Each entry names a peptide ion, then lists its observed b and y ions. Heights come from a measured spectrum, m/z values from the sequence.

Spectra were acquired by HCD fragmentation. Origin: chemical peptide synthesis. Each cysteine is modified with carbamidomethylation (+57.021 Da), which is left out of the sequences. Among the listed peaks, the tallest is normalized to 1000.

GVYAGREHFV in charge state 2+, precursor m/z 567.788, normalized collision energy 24
157.0972,"80" [b2]
265.1547,"260" [y2]
320.1605,"150" [b3]
391.1976,"50" [b4]
402.2136,"30" [y3]
408.2116,"80" [y7^2+]
435.7145,"430" [b8^2+]
489.7432,"770" [y8^2+]
509.2487,"1000" [b9^2+]
539.2775,"70" [y9^2+]
604.3202,"40" [b6]
733.3628,"70" [b7]
744.3787,"270" [y6]
815.4158,"320" [y7]
870.4217,"460" [b8]
978.4792,"360" [y8]

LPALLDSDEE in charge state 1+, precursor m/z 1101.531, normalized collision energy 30
211.1441,"160" [b2]
282.1812,"1000" [b3]
395.2653,"730" [b4]
508.3493,"160" [b5]
623.3763,"190" [b6]
707.2730,"50" [y6]
820.3571,"60" [y7]
825.4352,"160" [b8]
954.4778,"90" [b9]
988.4470,"110" [y9]

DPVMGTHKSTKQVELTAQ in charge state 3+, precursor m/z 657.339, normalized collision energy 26
147.0764,"1000" [y1]
213.0870,"91" [b2]
218.1135,"341" [y2]
312.1554,"182" [b3]
319.1612,"68" [y3]
443.1959,"68" [b4]
591.8004,"23" [b11^2+]
655.8297,"45" [b12^2+]
705.3639,"68" [b13^2+]
764.4099,"91" [y14^2+]
769.8852,"159" [b14^2+]
826.4272,"250" [b15^2+]
829.9302,"136" [y15^2+]
876.9511,"386" [b16^2+]
879.4644,"91" [y16^2+]
912.4697,"750" [b17^2+]

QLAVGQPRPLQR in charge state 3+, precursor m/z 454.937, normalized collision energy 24
175.1190,"20" [y1]
242.1499,"30" [b2]
313.1870,"20" [b3]
383.7378,"100" [y6^2+]
447.7670,"40" [y7^2+]
476.2778,"1000" [y8^2+]
513.3143,"20" [y4]
525.8120,"340" [y9^2+]
561.3306,"860" [y10^2+]
617.8726,"80" [y11^2+]

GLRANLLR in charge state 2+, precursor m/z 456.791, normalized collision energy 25
171.1128,"80" [b2]
175.1190,"870" [y1]
288.2030,"40" [y2]
327.2139,"110" [b3]
369.7347,"30" [b7^2+]
512.2939,"80" [b5]
515.3300,"100" [y4]
586.3671,"370" [y5]
625.3780,"350" [b6]
738.4621,"1000" [b7]

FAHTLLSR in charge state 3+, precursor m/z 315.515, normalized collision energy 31
175.1190,"550" [y1]
178.5895,"20" [b3^2+]
229.1133,"20" [b4^2+]
262.1510,"780" [y2]
356.1717,"310" [b3]
363.7165,"220" [y6^2+]
375.2350,"770" [y3]
399.2350,"80" [y7^2+]
457.2194,"110" [b4]
488.3191,"440" [y4]
570.3035,"20" [b5]
589.3668,"1000" [y5]
726.4257,"20" [y6]

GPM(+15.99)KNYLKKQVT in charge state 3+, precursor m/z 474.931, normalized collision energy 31
120.0655,"1000" [y1]
155.0815,"393" [b2]
219.1339,"196" [y2]
302.1169,"89" [b3]
354.1627,"125" [b6^2+]
430.2119,"125" [b4]
474.7522,"411" [b8^2+]
497.2900,"71" [y8^2+]
538.7997,"214" [b9^2+]
544.2548,"125" [b5]
561.3375,"464" [y9^2+]
602.8290,"696" [b10^2+]
603.3824,"643" [y5]
634.8552,"411" [y10^2+]
652.3632,"357" [b11^2+]
707.3181,"339" [b6]
716.4665,"89" [y6]
820.4022,"107" [b7]
993.5728,"89" [y8]